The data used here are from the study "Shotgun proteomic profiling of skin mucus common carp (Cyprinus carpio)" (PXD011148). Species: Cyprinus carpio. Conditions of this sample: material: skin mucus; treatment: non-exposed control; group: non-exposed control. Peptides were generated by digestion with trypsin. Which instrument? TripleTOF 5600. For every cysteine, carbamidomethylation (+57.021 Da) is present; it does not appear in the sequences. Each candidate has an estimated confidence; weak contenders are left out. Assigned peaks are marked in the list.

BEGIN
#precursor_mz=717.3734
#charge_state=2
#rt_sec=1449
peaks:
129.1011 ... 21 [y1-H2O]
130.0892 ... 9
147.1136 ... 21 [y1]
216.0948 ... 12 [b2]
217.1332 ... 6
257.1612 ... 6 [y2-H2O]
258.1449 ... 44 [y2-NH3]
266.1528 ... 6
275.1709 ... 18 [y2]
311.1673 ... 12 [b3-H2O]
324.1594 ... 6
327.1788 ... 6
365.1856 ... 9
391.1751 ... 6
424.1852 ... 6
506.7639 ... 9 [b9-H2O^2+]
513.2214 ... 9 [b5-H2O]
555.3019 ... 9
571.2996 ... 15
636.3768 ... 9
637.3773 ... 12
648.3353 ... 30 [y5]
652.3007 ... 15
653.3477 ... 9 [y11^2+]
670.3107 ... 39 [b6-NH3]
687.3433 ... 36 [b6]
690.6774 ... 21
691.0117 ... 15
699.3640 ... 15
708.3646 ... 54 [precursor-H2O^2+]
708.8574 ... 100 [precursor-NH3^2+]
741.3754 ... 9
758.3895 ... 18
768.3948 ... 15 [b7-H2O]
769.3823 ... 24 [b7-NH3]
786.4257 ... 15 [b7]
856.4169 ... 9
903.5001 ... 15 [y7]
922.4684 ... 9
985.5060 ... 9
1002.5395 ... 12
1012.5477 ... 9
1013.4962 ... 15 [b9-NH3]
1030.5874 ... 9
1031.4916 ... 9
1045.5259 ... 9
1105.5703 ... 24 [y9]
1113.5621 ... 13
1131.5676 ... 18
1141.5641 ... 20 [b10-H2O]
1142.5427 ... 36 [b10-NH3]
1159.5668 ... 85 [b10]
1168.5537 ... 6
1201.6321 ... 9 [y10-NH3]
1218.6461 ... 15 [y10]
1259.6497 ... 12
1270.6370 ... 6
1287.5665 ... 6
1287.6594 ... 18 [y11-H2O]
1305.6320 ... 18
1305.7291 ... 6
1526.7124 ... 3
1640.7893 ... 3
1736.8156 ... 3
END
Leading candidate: QSISDRVPFEQK (99%)
PTMs: none
Calculated mass: 1432.7310 Da
Error: +0.8 ppm
Backbone bonds with an ion: 8 of 11
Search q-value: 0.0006
Protein's organism: Cyprinus carpio